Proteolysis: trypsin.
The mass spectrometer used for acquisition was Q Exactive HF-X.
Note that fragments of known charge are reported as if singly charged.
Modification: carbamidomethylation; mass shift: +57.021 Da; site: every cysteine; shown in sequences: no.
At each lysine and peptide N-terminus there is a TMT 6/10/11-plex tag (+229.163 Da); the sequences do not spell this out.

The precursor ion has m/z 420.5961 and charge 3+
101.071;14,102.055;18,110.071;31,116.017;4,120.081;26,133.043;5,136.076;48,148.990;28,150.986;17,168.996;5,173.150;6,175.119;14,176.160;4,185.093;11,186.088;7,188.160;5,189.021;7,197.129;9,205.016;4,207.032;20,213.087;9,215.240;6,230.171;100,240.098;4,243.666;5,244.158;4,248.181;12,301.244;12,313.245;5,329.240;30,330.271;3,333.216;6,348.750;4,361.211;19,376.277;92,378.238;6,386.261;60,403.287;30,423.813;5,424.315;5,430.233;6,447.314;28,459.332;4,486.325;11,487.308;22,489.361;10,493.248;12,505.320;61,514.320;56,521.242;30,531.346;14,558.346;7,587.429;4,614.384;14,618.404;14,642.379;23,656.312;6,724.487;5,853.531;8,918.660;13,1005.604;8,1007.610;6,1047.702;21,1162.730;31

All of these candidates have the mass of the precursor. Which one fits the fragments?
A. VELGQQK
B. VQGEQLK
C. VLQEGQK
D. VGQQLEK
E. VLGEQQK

D fits best.

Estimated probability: 0.99
Labelled peaks: 101.07 [imm. Q], 102.06 [imm. E], 230.17 [cleaved tag], 244.16 [y2-H2O++], 301.24 [a1], 329.24 [b1], 376.28 [y1], 386.26 [b2], 486.33 [a3], 487.31 [y2-H2O], 505.32 [y2], 514.32 [b3], 614.38 [a4], 618.40 [y3], 642.38 [b4]